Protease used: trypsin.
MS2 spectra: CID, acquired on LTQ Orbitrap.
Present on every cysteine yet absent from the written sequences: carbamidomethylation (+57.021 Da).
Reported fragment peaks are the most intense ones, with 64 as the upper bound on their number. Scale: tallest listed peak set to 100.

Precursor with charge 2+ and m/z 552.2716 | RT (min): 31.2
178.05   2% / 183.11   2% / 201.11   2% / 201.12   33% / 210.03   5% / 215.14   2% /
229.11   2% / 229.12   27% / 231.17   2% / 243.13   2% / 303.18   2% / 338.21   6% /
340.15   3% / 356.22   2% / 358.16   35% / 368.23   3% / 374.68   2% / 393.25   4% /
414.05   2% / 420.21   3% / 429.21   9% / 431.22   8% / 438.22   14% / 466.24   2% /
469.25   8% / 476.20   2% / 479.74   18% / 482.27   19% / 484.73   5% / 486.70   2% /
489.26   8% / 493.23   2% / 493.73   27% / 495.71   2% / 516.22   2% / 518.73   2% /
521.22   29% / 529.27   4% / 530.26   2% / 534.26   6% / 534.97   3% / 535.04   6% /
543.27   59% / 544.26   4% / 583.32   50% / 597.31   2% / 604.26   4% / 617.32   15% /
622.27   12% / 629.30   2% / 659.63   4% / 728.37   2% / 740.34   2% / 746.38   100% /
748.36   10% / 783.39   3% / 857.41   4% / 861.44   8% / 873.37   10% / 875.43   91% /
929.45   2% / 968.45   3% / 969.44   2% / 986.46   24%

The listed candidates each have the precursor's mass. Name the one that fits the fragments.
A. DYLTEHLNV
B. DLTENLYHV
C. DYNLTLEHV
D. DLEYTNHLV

Choice D, DLEYTNHLV. Count the b and y ions that match: 5 for A, 5 for B, 2 for C and 14 for D.

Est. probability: 99%
Explained peaks:
| m/z | ion |
|---|---|
| 201.12 | a2 |
| 215.14 | int. LE-CO |
| 229.12 | b2 |
| 231.17 | y2 |
| 243.13 | int. LE |
| 340.15 | b3-H2O |
| 358.16 | b3 |
| 368.23 | y3 |
| 429.21 | y7-H2O++ |
| 438.22 | y7++ |
| 466.24 | int. TNHL |
| 482.27 | y4 |
| 484.73 | b8-H2O++ |
| 493.23 | a4 |
| 493.73 | b8++ |
| 516.22 | int. YTNH |
| 521.22 | b4 |
| 543.27 | precursor-H2O++ |
| 583.32 | y5 |
| 604.26 | b5-H2O |
| 622.27 | b5 |
| 728.37 | y6-H2O |
| 746.38 | y6 |
| 857.41 | y7-H2O |
| 873.37 | b7 |
| 875.43 | y7 |
| 968.45 | b8-H2O |
| 969.44 | b8-NH3 |
| 986.46 | b8 |